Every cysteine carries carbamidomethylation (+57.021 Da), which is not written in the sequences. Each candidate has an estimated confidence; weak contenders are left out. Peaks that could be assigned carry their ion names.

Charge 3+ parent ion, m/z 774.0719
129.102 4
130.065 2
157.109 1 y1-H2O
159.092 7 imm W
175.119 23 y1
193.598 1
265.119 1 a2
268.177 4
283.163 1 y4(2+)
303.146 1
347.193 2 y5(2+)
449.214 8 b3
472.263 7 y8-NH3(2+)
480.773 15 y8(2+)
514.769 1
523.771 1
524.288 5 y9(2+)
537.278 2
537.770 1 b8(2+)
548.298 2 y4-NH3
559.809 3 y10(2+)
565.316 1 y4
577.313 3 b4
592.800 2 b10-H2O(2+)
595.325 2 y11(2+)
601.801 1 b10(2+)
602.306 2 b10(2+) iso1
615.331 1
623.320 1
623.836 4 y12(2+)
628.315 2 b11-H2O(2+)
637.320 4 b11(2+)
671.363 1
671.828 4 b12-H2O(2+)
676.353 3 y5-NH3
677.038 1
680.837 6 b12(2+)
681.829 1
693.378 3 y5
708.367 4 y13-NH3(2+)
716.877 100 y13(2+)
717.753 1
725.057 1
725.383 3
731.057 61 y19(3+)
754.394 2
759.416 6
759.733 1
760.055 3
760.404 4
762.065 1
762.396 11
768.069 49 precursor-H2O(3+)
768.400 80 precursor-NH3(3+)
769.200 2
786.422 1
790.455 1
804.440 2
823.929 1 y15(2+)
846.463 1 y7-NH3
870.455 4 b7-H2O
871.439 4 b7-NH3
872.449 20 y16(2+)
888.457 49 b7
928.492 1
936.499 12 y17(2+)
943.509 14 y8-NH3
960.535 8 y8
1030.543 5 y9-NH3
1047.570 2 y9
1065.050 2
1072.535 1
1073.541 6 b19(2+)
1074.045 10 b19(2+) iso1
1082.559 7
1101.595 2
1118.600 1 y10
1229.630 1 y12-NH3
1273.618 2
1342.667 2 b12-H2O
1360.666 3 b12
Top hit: EYRKPVDWGAASPAVQSFRR [99%]
Elemental formula: C104H158N32O29 | Theoretical neutral mass: 2319.1872 Da | Precursor error: +2.9 ppm | Explained intensity: 88% | Bonds covered: 13 of 19 | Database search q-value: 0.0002 | From protein: Gamma-crystallin S (CRYGS, P06504) | Location: 156-175 | Taxon: Bos taurus | Neutral mass: 2319.194 Da | Residues whose order the peaks leave open: Y2-R3, V6-D7, P13-V15, S17-R19

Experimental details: The sample comes from Bos taurus. The sample: material: lens cortex (laser capture microdissected). The protease here was trypsin. MS instrument: Q Exactive Plus | fragmentation: HCD.